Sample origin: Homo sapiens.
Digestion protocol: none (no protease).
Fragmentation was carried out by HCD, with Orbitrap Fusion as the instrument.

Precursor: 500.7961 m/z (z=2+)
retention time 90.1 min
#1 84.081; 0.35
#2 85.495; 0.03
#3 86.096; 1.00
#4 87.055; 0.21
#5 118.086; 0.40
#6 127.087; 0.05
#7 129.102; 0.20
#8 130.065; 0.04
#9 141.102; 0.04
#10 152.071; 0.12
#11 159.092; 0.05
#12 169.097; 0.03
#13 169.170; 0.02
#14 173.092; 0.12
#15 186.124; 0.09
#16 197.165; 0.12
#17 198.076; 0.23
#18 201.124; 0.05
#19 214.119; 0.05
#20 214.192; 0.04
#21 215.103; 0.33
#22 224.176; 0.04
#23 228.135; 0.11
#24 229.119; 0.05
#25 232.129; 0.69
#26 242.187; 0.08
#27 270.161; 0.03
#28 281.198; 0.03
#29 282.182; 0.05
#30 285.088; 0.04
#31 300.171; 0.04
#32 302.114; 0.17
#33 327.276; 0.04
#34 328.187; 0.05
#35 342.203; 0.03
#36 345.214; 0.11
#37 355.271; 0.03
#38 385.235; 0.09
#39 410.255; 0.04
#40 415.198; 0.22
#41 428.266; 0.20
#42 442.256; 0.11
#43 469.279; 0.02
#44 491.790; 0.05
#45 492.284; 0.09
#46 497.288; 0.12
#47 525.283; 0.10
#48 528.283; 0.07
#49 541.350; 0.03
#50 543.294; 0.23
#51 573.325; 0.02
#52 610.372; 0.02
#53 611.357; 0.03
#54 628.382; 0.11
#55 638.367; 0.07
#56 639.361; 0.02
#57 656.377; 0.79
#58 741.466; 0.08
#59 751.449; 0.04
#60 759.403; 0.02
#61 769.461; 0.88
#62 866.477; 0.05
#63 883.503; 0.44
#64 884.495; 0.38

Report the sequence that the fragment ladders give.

With m/z 500.7961 and charge 2+, the precursor has a neutral mass of 999.578 Da.

For the y series, read from the C-terminus and start from water plus a proton (19.018):
y1 118.086: +99.068 = V
y2 232.129: +114.043 = N
y3 345.214: +113.085 = L/I
y5 573.325: +228.111 = a gap that could be D + L/I, or E + V, or M + P
y6 759.403: +186.078 = W
Remainder from the last y ion to MH+: 241.18 = a gap that could be K + L/I

Here is the b series, read from the N-terminus and starting from a proton (1.007):
b2 242.187: +241.180 = a gap that could be K + L/I
b3 428.266: +186.079 = W
b4 543.294: +115.028 = D
b5 656.377: +113.083 = L/I
b6 769.461: +113.084 = L/I
b7 883.503: +114.042 = N
Delta mass, final b ion to full peptide (MH+ minus water): 99.07 = V

These singly charged ions give only part of the sequence: (241.180 Da)WDLLNV. Any L could be I.

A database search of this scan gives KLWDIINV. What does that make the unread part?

KL weighs 241.179, for the gap of 241.180.
Its calculated mass is 999.575 Da, and the precursor gives 999.578.

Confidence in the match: 99%
Assigned peaks: K-NH3 immonium 84.081; L/I immonium 86.096; N immonium 87.055; y1 118.086; W immonium 159.092; internal-DI-CO 201.124; y2-H2O 214.119; a2 214.192; y2-NH3 215.103; b2-H2O 224.176; internal-IN 228.135; internal-DI 229.119; y2 232.129; b2 242.187; internal-LW 300.171; internal-WD 302.114; y3-NH3 328.187; internal-DII 342.203; y3 345.214; b6^2 385.235; b3-H2O 410.255; internal-LWD 415.198; b3 428.266; b7^2 442.256; prec-H2O^2 491.790; prec-NH3^2 492.284; b4-H2O 525.283; internal-LWDI 528.283; b4 543.294; y5 573.325; a5 628.382; b5-H2O 638.367; b5 656.377; a6 741.466; b6-H2O 751.449; y6 759.403; b6 769.461; b7-NH3 866.477; b7 883.503